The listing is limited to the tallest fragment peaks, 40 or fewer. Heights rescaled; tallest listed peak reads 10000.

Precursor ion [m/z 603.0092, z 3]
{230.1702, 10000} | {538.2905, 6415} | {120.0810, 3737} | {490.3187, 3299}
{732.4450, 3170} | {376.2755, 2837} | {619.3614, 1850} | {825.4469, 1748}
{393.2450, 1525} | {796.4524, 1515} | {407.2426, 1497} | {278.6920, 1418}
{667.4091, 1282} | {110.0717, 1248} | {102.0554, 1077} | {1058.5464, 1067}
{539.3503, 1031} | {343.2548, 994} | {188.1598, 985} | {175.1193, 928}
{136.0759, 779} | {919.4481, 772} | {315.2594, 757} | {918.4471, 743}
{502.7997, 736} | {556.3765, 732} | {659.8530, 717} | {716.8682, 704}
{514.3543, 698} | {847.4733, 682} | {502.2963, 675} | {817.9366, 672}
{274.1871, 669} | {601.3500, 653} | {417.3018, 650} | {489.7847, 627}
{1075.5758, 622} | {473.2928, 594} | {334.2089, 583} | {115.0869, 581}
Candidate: (tmt)-LGRQEFDLENK(tmt)
Confidence in the match: 0.99
Chemical formula: C74[13C]8H133N19[15N]2O24 | Theoretical neutral mass: 1806.0041 Da | Taxon: Mus musculus | Measured neutral mass: 1806.006 Da | Order not shown by the fragments: G2-R3, Q4-E5
Annotation:
230.1702: tag ion
538.2905: b7++
120.0810: F immonium
490.3187: y2
732.4450: y4
376.2755: y1
619.3614: y3
796.4524: b5-NH3
407.2426: b5++
278.6920: b3++
667.4091: b4-NH3
102.0554: E immonium
1058.5464: b7-NH3
539.3503: b3-NH3
343.2548: b1
315.2594: a1
556.3765: b3
847.4733: y5
601.3500: y3-H2O
1075.5758: b7
473.2928: y2-NH3
334.2089: b4-NH3++

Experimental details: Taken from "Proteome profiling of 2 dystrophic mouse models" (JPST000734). Taxonomy: Mus musculus. The sample: strain: C57BL/6 background; material: tibialis anterior muscle; health: mixed: healthy and Duchenne muscular dystrophy models; multiplexed genotypes: wild type, mdx, mdx52 (3 mice each); fraction: IEF fraction 68. The protease used was trypsin. Spectra were recorded on Q Exactive using HCD fragmentation.